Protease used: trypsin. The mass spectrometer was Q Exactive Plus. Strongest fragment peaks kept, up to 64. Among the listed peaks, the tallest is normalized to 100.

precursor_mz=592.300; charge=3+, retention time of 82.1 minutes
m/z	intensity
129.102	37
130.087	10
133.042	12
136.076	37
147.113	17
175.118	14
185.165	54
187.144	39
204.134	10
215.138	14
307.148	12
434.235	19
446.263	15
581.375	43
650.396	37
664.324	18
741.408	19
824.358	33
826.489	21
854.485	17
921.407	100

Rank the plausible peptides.
- TLRPIC[Carbamidomethyl]LPC[Carbamidomethyl]TEGTTR (prob. 99%)

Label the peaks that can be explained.
175.118  y1
434.235  y4
664.324  y6
824.358  y7
921.407  y8
215.138  b2
581.375  b5
741.408  b6
854.485  b7
187.144  a2
826.489  a7
133.042  immonium C(cam)